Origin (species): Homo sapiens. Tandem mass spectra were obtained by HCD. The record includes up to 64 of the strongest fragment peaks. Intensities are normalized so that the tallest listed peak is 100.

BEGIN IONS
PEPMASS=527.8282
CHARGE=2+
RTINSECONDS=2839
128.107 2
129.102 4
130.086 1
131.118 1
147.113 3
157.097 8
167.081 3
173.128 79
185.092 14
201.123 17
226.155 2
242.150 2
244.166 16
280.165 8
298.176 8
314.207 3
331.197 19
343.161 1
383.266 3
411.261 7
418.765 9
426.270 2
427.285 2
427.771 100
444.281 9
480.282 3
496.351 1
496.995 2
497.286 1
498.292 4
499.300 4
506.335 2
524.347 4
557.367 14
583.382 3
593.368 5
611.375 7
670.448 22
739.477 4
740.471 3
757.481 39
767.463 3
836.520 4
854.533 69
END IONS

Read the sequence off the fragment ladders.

For the precursor at m/z 527.8282 in charge state 2+, the neutral mass is 1053.642 Da.

y ladder from the C-terminus, baseline water + proton = 19.018:
y1 147.113: +128.095 = K
y2 244.166: +97.053 = P
y3 331.197: +87.031 = S
y4 444.281: +113.084 = L/I
y5 557.367: +113.086 = L/I
y6 670.448: +113.081 = L/I
y7 757.481: +87.033 = S
y8 854.533: +97.052 = P
Intact peptide (MH+) less the final y ion: 200.12 = a gap that could be L/I + S, or T + V

Starting from a proton (1.007), the b series reads from the N-terminus:
b2 201.123: +200.116 = a gap that could be L/I + S, or T + V
b3 298.176: +97.053 = P
b5 498.292: +200.116 = a gap that could be L/I + S, or T + V
b6 611.375: +113.083 = L/I

These singly charged ions give only part of the sequence: <200.116>PSLLLSPK. Each L may be isoleucine.

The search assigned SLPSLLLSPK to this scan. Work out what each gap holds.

200.116 = SL (calculated 200.116)
The whole peptide comes to 1053.643 Da, against 1053.642 measured.

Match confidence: 0.99
Annotation: 427.771 (y8^2) | 173.128 (a2) | 854.533 (y8) | 757.481 (y7) | 670.448 (y6) | 331.197 (y3) | 201.123 (b2) | 244.166 (y2) | 185.092 (int. PS) | 557.367 (y5) | 444.281 (y4) | 418.765 (y8-H2O^2) | 298.176 (b3) | 157.097 (int. PS-CO) | 280.165 (b3-H2O) | 611.375 (b6) | 411.261 (int. LPSL) | 593.368 (b6-H2O) | 129.102 (y1-H2O) | 836.520 (y8-H2O) | 498.292 (b5) | 739.477 (y7-H2O) | 524.347 (int. PSLLL) | 167.081 (int. PS-H2O) | 480.282 (b5-H2O) | 314.207 (int. SLL) | 147.113 (y1) | 583.382 (a6) | 426.270 (y4-H2O) | 226.155 (y2-H2O) | 130.086 (y1-NH3)